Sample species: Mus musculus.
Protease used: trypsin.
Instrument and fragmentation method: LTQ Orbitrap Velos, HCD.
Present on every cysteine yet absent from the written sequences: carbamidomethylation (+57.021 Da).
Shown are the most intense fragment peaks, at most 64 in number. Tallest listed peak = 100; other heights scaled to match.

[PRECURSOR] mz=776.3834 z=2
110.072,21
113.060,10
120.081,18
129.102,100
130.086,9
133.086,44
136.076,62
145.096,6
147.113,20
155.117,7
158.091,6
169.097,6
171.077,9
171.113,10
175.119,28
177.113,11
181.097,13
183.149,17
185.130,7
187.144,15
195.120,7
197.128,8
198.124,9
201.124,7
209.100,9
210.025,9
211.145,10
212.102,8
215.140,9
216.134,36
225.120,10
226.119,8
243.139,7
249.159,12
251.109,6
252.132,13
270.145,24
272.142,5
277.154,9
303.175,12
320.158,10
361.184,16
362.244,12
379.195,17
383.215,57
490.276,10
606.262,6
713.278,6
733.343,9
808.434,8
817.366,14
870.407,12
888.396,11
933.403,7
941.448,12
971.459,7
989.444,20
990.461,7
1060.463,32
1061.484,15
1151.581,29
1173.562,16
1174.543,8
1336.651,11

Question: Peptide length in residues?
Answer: 14 residues.

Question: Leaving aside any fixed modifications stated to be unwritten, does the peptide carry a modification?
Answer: No modification to report.

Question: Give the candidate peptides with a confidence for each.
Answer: SKYLATASTMDHAR [confident, 99%]

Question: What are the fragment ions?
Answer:
Imm-H: 110.072
Imm-Y: 136.076
y1-NH3: 158.091
y1: 175.119
b2-H2O: 198.124
b2: 216.134
b3-H2O: 361.184
b3: 379.195
y3: 383.215
y7: 817.366
y8: 888.396
y9: 989.444
y11: 1173.562

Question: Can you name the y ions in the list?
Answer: y1, y3, y7, y8, y9 and y11.

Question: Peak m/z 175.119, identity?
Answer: You are looking at y1 at m/z 175.119, which corresponds to the last residue (R), charge 1+.

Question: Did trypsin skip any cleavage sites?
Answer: 1: after K2.

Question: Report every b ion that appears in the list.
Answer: b2 and b3.